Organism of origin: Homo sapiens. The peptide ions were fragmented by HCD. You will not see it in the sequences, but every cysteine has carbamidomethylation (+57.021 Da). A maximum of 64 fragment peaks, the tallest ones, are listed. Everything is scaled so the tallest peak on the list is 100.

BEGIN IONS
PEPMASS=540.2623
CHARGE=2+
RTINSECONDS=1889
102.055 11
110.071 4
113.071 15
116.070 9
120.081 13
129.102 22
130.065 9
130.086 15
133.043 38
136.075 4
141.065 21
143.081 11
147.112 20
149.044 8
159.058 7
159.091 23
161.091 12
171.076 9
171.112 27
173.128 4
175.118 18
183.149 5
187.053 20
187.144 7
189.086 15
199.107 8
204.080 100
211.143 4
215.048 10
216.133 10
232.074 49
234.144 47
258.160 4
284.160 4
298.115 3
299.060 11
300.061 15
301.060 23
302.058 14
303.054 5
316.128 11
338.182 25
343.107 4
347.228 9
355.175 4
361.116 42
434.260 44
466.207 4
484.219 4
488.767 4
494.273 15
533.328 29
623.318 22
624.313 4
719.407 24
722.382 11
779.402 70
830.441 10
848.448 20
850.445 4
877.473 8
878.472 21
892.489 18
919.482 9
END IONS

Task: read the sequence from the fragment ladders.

The precursor ion (m/z 540.2623, charge 2+) has a neutral mass of 1078.510 Da.

y series | from C-terminus | start H2O + H+ (19.018):
y1 147.112: +128.094 = K
y2 234.144: +87.032 = S
y3 347.228: +113.084 = L/I
y4 434.260: +87.032 = S
y5 533.328: +99.068 = V
y6 719.407: +186.079 = W
y7 848.448: +129.041 = E
y8 919.482: +71.034 = A
What is left from the last y ion to MH+: 160.04 = C(+57.02)

With a proton (1.007) as the starting point, the b ladder from the N-terminus reads:
b2 232.074: +231.067 = possibly A + C(+57.02)
b3 361.116: +129.042 = E

Calculated mass 1078.512 Da; matched peptide CAEWVSLSK. Note that the steps do not separate L from I.

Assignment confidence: 99%
Peak assignments: y1 (147.112) | y2 (234.144) | y3 (347.228) | y4 (434.260) | y5 (533.328) | y6 (719.407) | y7 (848.448) | y8 (919.482) | b2 (232.074) | b3 (361.116) | y1-18 (129.102) | y1-17 (130.086) | y2-18 (216.133) | y5-18^2+ (258.160) | y7-18 (830.441) | b3-18 (343.107) | a1 (133.043) | a2 (204.080) | int. EW (316.128) | Imm-E (102.055) | Imm-W (159.091)